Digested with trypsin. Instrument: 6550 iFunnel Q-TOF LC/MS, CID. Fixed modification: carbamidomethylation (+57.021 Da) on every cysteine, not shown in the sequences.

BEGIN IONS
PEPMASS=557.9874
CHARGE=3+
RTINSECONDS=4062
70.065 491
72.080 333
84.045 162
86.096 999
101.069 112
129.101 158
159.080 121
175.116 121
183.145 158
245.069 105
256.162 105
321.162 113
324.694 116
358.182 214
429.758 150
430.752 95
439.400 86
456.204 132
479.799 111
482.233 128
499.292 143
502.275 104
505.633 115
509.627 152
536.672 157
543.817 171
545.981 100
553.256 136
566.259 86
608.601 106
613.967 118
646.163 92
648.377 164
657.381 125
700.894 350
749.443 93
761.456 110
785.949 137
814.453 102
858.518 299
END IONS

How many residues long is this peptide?
The peptide has 15 residues.

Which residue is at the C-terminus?
Lysine, i.e. K.

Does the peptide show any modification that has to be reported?
None to report.

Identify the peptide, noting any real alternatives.
TGISNIEVPITFRPK
Chance of being right: 99%

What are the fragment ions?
{"70.065": "imm(P)", "72.080": "imm(V)", "84.045": "imm(E-H2O)", "86.096": "imm(L/I)", "129.101": "y1-H2O", "324.694": "y5^2", "429.758": "y7^2", "456.204": "b5-NH3", "502.275": "int. TFRP", "543.817": "y9^2", "648.377": "y5", "657.381": "y11^2", "700.894": "y12^2", "785.949": "y14^2", "858.518": "y7"}

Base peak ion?
The peak at m/z 86.096 belongs to imm(L/I), i.e. the immonium ion of leucine or isoleucine.

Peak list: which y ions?
y5, y7, y9, y11, y12 and y14.

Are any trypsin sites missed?
Missed sites: 0.